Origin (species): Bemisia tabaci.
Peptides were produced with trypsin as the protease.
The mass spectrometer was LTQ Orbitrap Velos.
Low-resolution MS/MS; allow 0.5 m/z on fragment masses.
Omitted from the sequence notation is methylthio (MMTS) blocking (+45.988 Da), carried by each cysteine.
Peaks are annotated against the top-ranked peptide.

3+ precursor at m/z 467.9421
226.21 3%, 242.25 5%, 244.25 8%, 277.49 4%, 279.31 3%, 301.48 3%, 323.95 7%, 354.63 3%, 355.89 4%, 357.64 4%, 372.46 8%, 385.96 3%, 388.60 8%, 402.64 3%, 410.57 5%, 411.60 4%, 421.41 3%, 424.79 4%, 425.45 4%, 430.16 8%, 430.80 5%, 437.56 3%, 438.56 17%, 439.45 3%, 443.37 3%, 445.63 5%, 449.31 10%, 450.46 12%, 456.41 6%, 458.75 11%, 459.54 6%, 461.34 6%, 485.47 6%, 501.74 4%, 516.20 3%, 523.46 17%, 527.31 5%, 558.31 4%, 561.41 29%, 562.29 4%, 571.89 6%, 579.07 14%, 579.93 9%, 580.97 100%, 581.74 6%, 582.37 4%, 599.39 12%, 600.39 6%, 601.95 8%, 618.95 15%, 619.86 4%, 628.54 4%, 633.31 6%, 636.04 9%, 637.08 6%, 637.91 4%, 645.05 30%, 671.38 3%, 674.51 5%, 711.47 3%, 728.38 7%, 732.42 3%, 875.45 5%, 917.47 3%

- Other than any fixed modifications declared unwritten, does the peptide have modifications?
  No, none.

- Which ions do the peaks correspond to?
  244.25,y2
372.46,y3
485.47,y4
599.39,y5
728.38,y6
875.45,y7
438.56,y7++
523.46,y9++
580.97,y10++
645.05,y11++
242.25,b2
527.31,b5
674.51,b6
917.47,b8
636.04,y11-H2O++
450.46,b8-H2O++
600.39,y5 iso1

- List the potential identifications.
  {"IKDGIFENIKPK": "firm"}

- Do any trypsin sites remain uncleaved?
  n = 1; after K2.

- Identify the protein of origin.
  SGNH hydrolase-type esterase domain-containing protein (BEMITA_LOCUS11056, A0A9P0AIL2), residues 81 to 92.